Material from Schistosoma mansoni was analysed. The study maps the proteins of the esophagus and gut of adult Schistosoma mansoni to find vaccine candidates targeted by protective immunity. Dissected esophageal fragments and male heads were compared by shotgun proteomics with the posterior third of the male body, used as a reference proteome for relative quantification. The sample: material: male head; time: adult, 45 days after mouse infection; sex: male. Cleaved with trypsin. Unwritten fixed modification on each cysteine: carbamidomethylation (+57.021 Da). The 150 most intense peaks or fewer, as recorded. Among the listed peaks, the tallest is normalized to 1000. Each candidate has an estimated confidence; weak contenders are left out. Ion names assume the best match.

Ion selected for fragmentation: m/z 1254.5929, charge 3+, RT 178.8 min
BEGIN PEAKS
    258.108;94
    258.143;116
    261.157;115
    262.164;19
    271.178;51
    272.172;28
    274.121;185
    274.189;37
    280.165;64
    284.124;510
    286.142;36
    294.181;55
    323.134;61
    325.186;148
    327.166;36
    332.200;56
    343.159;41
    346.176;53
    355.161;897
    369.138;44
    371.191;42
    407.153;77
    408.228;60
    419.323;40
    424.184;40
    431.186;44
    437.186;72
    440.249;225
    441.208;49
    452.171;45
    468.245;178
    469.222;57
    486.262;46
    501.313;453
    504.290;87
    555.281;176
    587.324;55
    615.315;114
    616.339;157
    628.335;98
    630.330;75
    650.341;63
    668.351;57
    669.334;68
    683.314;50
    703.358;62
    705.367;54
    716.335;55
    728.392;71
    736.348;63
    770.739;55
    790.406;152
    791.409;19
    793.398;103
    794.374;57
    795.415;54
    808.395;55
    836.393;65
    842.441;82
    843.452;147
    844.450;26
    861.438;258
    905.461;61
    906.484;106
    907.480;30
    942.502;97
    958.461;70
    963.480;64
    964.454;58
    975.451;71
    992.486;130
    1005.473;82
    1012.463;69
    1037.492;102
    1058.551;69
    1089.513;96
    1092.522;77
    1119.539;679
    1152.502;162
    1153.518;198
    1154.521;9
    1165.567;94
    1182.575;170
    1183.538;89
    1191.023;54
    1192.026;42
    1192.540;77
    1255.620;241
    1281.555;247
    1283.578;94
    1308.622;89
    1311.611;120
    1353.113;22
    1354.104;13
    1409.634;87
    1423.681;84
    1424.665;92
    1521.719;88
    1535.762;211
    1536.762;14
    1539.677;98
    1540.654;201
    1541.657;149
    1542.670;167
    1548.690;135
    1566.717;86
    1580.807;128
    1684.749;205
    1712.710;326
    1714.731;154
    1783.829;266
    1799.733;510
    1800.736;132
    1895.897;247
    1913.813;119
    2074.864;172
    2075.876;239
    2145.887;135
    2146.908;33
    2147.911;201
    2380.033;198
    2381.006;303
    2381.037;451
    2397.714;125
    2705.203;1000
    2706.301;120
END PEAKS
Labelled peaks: 258.11 -> internal GEA, 258.14 -> internal LSG, 271.18 -> y2-NH3, 280.17 -> b3-H2O, 284.12 -> internal PGE, 325.19 -> internal PNL, 355.16 -> internal PGEA, 371.19 -> internal GEAI, 468.25 -> internal PGEAI, 469.22 -> internal PHAY, 501.31 -> y4, 555.28 -> b6, 615.32 -> internal PGEAIF, 616.34 -> y5, 650.34 -> b7-H2O, 668.35 -> b7, 669.33 -> internal PHAYLS, 790.41 -> y7, 791.41 -> y7 isotope, 861.44 -> y8, 975.45 -> y9-NH3, 992.49 -> y9, 1152.50 -> y10, 1182.58 -> b22-H2O++, 1191.02 -> y21++, 1281.56 -> y11, 1353.11 -> y24++, 1540.65 -> y13, 1541.66 -> y13 isotope, 1542.67 -> y13 2nd isotope, 1712.71 -> y15, 1799.73 -> y16, 1800.74 -> y16 isotope, 2381.04 -> y21, 2705.20 -> y24
Best match: LSPGEAIFLEPNLPHAYLSGDCVECMASSDNVIR
Confidence in the match: 90%
Modified residues: only the fixed ones | Calculated mass: 3760.7535 Da | Precursor error: +0.9 ppm | Explained intensity: 45% | Cleavages seen: 14 of 33 | From protein: Mannose-6-phosphate isomerase (A0A3Q0KIY2) | Protein positions: 259-292 | Species: Schistosoma mansoni | Neutral mass: 3760.757 Da